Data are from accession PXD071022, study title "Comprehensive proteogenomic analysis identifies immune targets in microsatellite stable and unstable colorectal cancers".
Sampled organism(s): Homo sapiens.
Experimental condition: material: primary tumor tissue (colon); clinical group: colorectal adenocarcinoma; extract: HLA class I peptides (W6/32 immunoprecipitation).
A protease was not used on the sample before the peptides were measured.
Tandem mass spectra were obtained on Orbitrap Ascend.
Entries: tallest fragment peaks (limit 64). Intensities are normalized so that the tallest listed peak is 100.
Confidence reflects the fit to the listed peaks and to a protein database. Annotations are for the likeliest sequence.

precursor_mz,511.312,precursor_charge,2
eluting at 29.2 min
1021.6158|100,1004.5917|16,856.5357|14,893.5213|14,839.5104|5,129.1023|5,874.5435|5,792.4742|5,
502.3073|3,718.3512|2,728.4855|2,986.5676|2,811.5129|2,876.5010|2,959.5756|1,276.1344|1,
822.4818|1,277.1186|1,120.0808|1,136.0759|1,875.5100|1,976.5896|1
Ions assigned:
precursor: 1021.62
b7: 856.54
y7: 893.52
b7-NH3: 839.51
y6: 792.47
precursor-H2O++: 502.31
b6: 728.49
y7-NH3: 876.50
y2-H2O: 276.13
y2-NH3: 277.12
imm. F: 120.08
y7-H2O: 875.51
Suggested sequence: KTKRTIQF (almost certain, 99%)
Mods: none; Molecular formula: C46H80N14O12; Neutral mass: 1020.609 Da; Order not shown by the fragments: K3-I6